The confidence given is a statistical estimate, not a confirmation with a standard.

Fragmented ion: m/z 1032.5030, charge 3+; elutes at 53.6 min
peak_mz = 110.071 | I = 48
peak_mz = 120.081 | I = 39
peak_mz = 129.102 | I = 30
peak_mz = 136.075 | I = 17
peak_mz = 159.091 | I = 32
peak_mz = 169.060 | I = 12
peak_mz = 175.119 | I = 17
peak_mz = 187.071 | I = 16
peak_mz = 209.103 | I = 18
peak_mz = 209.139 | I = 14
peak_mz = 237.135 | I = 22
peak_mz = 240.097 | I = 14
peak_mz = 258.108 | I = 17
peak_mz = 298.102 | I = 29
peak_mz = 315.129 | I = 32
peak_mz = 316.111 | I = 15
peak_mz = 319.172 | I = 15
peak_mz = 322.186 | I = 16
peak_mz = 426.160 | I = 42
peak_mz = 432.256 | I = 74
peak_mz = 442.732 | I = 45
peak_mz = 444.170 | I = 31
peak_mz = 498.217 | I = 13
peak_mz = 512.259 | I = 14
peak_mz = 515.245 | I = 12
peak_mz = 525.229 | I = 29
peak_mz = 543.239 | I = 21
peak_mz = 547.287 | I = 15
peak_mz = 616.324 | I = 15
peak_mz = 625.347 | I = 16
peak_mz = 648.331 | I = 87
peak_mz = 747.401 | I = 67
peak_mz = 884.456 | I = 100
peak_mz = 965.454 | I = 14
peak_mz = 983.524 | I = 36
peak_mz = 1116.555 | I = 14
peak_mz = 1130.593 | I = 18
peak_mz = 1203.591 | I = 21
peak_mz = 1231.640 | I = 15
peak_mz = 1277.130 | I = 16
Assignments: 110.071 imm H | 120.081 imm F | 136.075 imm Y | 169.060 b2-H2O | 175.119 y1 | 187.071 b2 | 209.103 AH internal | 209.139 VH-CO internal | 237.135 VH internal | 240.097 EQ-H2O internal | 258.108 EQ internal | 298.102 b3-H2O | 315.129 GEQ internal | 316.111 b3 | 319.172 y3 | 322.186 AHI internal | 426.160 b4-H2O | 432.256 y4 | 442.732 y8^2+ | 444.170 b4 | 515.245 a5 | 525.229 b5-H2O | 543.239 b5 | 547.287 y5 | 616.324 y11^2+ | 648.331 y6 | 747.401 y7 | 884.456 y8 | 983.524 y9 | 1130.593 y10 | 1203.591 y22^2+ | 1231.640 y11 | 1277.130 y23^2+
Ranking:
#1 EGEQVFGVAHIYASFNDTFVHVTDLSGR (very high)
Modifications: none
Precursor error: +2.8 ppm
Matched intensity: 88%
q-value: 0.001
Observed mass: 3094.487 Da

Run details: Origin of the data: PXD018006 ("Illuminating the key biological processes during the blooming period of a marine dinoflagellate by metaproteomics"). Species: Prorocentrum donghaiense. Metaproteomic comparison of field-collected cells of the bloom-forming marine dinoflagellate Prorocentrum donghaiense at non-bloom, mid-bloom and late-bloom stages, asking how high biomass growth is sustained under low CO2 and inorganic nutrients. The deposited runs appear to be high-pH fractions of peptide samples. Sample conditions: material: cells (field phytoplankton); setting: coastal sea, dinoflagellate bloom area; extract: tryptic peptides, high-pH reversed-phase fraction. Proteins were digested with trypsin. Instrument = Q Exactive HF; fragmentation = HCD.